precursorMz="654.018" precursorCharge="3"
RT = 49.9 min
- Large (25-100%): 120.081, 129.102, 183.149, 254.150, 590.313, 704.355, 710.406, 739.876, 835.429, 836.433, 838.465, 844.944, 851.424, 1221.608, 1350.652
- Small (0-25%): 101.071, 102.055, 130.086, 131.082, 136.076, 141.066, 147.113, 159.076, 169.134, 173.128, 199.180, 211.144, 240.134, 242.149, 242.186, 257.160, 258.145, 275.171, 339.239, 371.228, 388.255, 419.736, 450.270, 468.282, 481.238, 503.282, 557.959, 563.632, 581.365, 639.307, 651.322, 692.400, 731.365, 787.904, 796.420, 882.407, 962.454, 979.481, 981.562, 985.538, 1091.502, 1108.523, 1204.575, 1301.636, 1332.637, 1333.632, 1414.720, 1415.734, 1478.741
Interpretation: ASIPLKELEQFNSDIQK
Chance of being right: 0.99
Molecular formula: C87H142N22O29; Monoisotopic mass: 1959.0313 Da; Intensity explained: 83%; Cleavages seen: 15 of 16; Species: Homo sapiens; Residues the ladder does not order: A1-S2
Annotated peaks: 844.944: y14++ | 129.102: y1-H2O | 704.355: y6 | 851.424: y7 | 254.150: b3-H2O | 836.433: y14-NH3++ | 120.081: F immonium | 739.876: y12++ | 710.406: int PLKELE | 590.313: y5 | 1350.652: y11 | 183.149: int IP-CO | 1221.608: y10 | 147.113: y1 | 468.282: int PLKE | 275.171: y2 | 258.145: y2-NH3 | 1108.523: y9 | 979.481: y8 | 388.255: y3 | 581.365: int PLKEL | 339.239: int PLK | 211.144: int IP | 962.454: y8-NH3 | 101.071: Q immonium | 159.076: b2 | 796.420: y13++ | 257.160: y2-H2O | 563.632: y14+++ | 503.282: y4 | 130.086: y1-NH3 | 131.082: a2 | 1204.575: y10-NH3 | 481.238: y8-H2O++ | 242.186: int LK | 1333.632: y11-NH3 | 1478.741: y12 | 1091.502: y9-NH3 | 1332.637: y11-H2O | 371.228: y3-NH3 | 787.904: y13-NH3++ | 731.365: y12-NH3++ | 102.055: E immonium | 242.149: int IQ | 141.066: b2-H2O | 981.562: b9

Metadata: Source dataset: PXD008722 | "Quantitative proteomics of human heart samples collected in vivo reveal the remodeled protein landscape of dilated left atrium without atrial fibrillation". The analysed material came from Homo sapiens. Sample details: material: right atrium biopsy; clinical group: mitral valve regurgitation; fraction: 8. enzyme=trypsin. Fragmentation by HCD; spectra measured on Q Exactive.